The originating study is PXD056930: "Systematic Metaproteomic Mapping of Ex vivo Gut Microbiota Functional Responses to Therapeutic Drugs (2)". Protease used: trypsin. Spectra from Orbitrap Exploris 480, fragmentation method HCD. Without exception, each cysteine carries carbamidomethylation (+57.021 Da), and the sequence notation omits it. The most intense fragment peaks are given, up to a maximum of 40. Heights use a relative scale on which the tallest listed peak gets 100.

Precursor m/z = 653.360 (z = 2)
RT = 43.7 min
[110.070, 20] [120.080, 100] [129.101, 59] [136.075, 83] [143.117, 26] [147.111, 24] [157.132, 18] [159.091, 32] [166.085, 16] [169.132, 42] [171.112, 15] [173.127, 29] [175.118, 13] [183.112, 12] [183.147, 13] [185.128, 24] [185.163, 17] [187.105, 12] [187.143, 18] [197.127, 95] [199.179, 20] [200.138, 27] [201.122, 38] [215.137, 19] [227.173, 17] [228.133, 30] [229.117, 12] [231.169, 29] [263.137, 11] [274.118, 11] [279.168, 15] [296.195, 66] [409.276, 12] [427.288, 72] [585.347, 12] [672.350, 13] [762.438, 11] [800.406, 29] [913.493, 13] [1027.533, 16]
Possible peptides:
1. VTDKDIQINIF	high
PTMs: none
Calculated mass: 1304.6976 Da
Intensity explained: 25%
Bonds covered: 6 of 10
Precursor neutral mass: 1304.705 Da
Cleavage: one end was not made by the enzyme
Stretches of unproven order: V1-T2, D3-I6
Fragment ions: 166.085: y_1+, 279.168: y_2+, 201.122: b_2+, 672.350: b_6+, 800.406: b_7+, 913.493: b_8+, 1027.533: b_9+, 183.112: b_2-H2O+, 173.127: a_2+, 120.080: imm F